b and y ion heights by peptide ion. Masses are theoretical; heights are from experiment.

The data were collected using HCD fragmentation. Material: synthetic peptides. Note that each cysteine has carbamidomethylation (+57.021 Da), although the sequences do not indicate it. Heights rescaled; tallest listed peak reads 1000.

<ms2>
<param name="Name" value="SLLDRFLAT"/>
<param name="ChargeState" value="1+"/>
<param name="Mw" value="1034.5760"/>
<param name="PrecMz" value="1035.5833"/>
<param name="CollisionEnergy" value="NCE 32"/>
<mz>191.103 201.123 314.207 429.234 585.336 607.356 722.383 732.404 835.467 845.488 916.525</mz>
<h>10 140 70 70 500 1000 60 110 30 150 510</h>
<annotation>"y_2" "b_2" "b_3" "b_4" "b_5" "y_5" "y_6" "b_6" "y_7" "b_7" "b_8"</annotation>
</ms2>

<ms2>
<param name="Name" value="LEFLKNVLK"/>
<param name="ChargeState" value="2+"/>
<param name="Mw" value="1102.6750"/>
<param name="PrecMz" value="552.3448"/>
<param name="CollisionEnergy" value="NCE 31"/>
<mz>147.113 243.134 260.197 357.747 359.265 390.202 431.281 473.308 495.803 503.286 601.403 631.381 714.487 745.424 844.493 861.556 957.577 990.598</mz>
<h>370 730 150 20 40 260 680 200 350 80 410 40 380 120 310 1000 120 230</h>
<annotation>"y_1" "b_2" "y_2" "y_6++" "y_3" "b_3" "y_7++" "y_4" "y_8++" "b_4" "y_5" "b_5" "y_6" "b_6" "b_7" "y_7" "b_8" "y_8"</annotation>
</ms2>

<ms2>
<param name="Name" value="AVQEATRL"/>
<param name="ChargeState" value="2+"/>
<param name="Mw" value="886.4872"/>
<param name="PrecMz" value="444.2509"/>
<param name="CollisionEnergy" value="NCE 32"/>
<mz>132.102 171.113 230.648 288.203 299.171 359.198 389.251 428.214 460.288 589.330 717.389 816.457</mz>
<h>50 200 30 90 60 20 200 10 570 630 1000 10</h>
<annotation>"y_1" "b_2" "y_4++" "y_2" "b_3" "y_6++" "y_3" "b_4" "y_4" "y_5" "y_6" "y_7"</annotation>
</ms2>

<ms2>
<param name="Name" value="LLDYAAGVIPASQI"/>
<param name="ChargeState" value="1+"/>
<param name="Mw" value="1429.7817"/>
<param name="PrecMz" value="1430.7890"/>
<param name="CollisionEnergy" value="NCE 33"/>
<mz>227.175 260.160 342.202 347.193 505.266 515.282 576.303 628.366 647.340 704.361 803.430 916.514</mz>
<h>90 70 260 160 50 1000 110 240 90 320 200 20</h>
<annotation>"b_2" "y_2" "b_3" "y_3" "b_4" "y_5" "b_5" "y_6" "b_6" "b_7" "b_8" "b_9"</annotation>
</ms2>

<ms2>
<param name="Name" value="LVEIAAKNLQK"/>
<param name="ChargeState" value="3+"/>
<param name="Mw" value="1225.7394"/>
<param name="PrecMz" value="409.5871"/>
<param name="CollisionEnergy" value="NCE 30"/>
<mz>147.113 213.160 275.171 315.700 342.202 351.219 386.737 388.255 443.279 502.298 507.801 557.335 630.393 701.430 772.468 839.499 885.552 1014.594</mz>
<h>470 320 90 40 160 120 480 80 470 310 500 410 260 420 1000 40 250 30</h>
<annotation>"y_1" "b_2" "y_2" "y_5++" "b_3" "y_6++" "y_7++" "y_3" "y_8++" "y_4" "y_9++" "y_10++" "y_5" "y_6" "y_7" "b_8" "y_8" "y_9"</annotation>
</ms2>